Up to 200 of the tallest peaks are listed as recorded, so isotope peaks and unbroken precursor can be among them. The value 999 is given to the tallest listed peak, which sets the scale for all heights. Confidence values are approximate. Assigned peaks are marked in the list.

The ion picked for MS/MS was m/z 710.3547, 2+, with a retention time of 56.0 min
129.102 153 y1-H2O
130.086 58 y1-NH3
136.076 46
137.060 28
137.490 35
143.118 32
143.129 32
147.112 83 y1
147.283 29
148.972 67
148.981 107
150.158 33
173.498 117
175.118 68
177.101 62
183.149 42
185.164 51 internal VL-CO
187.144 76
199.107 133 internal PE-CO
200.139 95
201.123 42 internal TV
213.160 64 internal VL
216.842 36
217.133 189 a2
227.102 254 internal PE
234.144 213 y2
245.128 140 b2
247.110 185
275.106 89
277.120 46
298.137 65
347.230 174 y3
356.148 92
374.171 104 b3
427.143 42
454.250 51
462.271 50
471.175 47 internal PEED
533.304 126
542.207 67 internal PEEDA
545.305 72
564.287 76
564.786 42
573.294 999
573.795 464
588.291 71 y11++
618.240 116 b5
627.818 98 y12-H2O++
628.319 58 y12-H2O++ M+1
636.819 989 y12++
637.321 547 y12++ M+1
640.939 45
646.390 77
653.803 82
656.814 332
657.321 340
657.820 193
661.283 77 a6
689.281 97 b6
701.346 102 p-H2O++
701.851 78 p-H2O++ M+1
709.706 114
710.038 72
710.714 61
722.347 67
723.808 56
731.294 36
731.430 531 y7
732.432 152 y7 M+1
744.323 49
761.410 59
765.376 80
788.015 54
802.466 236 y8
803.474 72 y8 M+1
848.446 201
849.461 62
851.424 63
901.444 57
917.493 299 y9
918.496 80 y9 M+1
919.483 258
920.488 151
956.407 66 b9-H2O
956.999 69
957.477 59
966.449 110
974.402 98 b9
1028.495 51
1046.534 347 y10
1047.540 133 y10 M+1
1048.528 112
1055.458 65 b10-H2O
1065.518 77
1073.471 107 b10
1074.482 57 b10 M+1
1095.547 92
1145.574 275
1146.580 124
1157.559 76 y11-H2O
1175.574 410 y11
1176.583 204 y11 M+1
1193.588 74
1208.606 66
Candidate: FPEEDAPSTVLSK [0.99]
Chemical formula: C63H98N14O23
Mass error: +1.4 ppm
Explained intensity: 50%
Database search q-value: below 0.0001
Looks chimeric with: NIQVDSPYEISR/2 at m/z 710.86, with y1 175.12, b6 657.32, y7 851.42, y8 966.45, y9 1065.52

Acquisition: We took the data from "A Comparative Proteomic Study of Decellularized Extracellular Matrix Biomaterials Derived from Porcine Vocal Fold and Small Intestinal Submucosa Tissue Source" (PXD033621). Sample species: Sus scrofa. Sample details: material: vocal fold; treatment: decellularized. Protease: trypsin. The data come from Orbitrap Fusion.